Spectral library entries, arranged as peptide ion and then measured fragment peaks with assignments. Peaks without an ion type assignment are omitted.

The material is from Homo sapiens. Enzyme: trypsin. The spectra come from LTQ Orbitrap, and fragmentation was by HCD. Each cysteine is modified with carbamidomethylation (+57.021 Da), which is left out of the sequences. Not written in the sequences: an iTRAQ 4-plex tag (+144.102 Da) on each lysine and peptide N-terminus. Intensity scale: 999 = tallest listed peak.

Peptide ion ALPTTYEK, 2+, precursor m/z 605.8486
136.075:54 = imm. Y
145.109:479 = whole tag
188.151:175 = a1
216.146:274 = b1
274.189:51 = y1-NH3
291.215:999 = y1
301.235:50 = a2
329.230:93 = b2
402.246:281 = y2-H2O
420.257:256 = y2
498.279:182 = y7²⁺
583.324:218 = y3
596.842:43 = precursor-H2O²⁺
684.368:227 = y4
785.417:94 = y5
882.469:374 = y6
995.557:53 = y7
How sure: near certain, 99%

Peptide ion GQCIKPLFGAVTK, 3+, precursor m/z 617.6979
120.081:245 = imm. F
145.108:377 = whole tag
291.215:999 = y1
374.253:62 = y2-H2O
392.263:598 = y2
438.254:685 = b5²⁺
462.226:71 = a3
490.220:63 = b3
491.331:214 = y3
543.324:167 = b7²⁺
562.368:71 = y4
603.307:89 = b4
619.390:333 = y5
624.898:76 = y9²⁺
645.369:74 = b9²⁺
645.873:88 = b9²⁺ isotope
680.885:66 = b10²⁺
681.390:96 = b10²⁺ isotope
766.460:121 = y6
How sure: near certain, 99%

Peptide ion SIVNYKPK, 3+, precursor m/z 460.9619
136.076:52 = imm. Y
204.151:44 = a1
232.145:111 = b1
291.218:288 = y1
317.232:18 = a2
330.739:22 = y3²⁺
345.228:78 = b2
370.260:229 = y2-H2O
388.271:999 = y2
412.271:115 = y4²⁺
416.302:62 = a3
444.297:83 = b3
454.956:31 = precursor-H2O³⁺
455.286:70 = precursor-NH3³⁺
469.292:146 = y5²⁺
497.305:185 = b6²⁺
518.826:168 = y6²⁺
550.313:46 = NYK internal
558.340:87 = b4
575.368:67 = y7²⁺
649.381:50 = VNYK internal
660.472:39 = y3
721.403:46 = b5
937.572:19 = y5
How sure: very likely, 90%